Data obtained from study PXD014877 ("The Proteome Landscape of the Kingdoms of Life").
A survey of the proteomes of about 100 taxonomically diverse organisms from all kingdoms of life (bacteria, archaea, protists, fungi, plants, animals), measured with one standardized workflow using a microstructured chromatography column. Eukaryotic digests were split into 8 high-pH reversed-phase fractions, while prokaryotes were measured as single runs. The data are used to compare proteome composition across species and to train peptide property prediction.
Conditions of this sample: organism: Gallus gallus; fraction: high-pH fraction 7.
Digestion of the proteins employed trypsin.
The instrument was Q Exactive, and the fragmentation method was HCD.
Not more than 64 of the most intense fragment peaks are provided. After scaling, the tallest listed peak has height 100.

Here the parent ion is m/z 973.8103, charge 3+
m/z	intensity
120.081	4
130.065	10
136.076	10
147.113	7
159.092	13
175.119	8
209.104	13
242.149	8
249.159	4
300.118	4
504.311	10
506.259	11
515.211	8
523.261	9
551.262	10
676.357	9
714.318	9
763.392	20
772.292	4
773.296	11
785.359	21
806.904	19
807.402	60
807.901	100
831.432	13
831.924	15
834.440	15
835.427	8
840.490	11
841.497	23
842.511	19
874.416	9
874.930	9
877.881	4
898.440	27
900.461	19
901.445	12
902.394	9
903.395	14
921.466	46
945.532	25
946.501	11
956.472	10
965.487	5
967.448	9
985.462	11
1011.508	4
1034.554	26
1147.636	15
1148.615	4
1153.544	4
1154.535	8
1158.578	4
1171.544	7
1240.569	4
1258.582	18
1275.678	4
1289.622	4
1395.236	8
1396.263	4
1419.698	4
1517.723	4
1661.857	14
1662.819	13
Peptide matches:
#1 AHDGGIYAISWSPDSSQLLSASGDK[Carbamidomethyl]TAK - 0.70
Precursor neutral mass: 2918.409 Da
Peak assignments:
imm(Y): 136.076
y1+: 147.113
imm(W): 159.092
b2+: 209.104
internal QL: 242.149
internal SPD: 300.118
y4+: 504.311
internal PDSSQ: 515.211
a6+: 523.261
b6+: 551.262
y6+: 676.357
b7+: 714.318
y7+: 763.392
b8+: 785.359
y16++: 831.432
y8+: 834.440
y17++: 874.930
b17-H2O++: 877.881
b9+: 898.440
y9+: 921.466
b10-H2O+: 967.448
b10+: 985.462
y19++: 1011.508
y10+: 1034.554
y11+: 1147.636
b11-H2O+: 1153.544
b11+: 1171.544
b12-H2O+: 1240.569
b12+: 1258.582
y12+: 1275.678
y25-H2O++: 1289.622
y16+: 1661.857